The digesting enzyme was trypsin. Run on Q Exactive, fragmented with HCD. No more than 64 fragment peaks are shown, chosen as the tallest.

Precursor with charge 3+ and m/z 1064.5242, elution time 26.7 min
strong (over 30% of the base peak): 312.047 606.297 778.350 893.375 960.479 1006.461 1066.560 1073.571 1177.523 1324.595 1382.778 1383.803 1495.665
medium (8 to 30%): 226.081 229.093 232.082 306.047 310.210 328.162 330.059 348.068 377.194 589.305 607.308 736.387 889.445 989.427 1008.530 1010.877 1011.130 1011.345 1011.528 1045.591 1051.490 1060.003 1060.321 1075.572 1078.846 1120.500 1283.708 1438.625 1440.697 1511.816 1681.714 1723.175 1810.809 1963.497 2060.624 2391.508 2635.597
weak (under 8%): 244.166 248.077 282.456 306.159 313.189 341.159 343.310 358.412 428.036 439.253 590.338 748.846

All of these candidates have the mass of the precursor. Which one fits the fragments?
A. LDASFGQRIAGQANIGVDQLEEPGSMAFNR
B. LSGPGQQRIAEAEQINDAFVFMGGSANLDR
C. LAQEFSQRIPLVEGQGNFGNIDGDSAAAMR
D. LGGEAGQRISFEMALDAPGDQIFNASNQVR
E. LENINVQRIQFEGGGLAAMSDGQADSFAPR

Answer C: LAQEFSQRIPLVEGQGNFGNIDGDSAAAMR. Looking at matched b and y ions, we get 0 for A, 0 for B, 19 for C, 0 for D and 0 for E.

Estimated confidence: 99%
Identified fragments:
- y2, 306.159
- internal-PLV, 310.210
- b3, 313.189
- y3, 377.194
- internal-PLVE, 439.253
- b5, 589.305
- y6, 606.297
- y8, 778.350
- y9, 893.375
- b8, 960.479
- y10-NH3, 989.427
- y10, 1006.461
- y21-NH3++, 1051.490
- y21++, 1060.003
- b9, 1073.571
- y11, 1120.500
- y12, 1177.523
- b11, 1283.708
- y13, 1324.595
- b12, 1382.778
- y14, 1438.625
- y15, 1495.665
- b13, 1511.816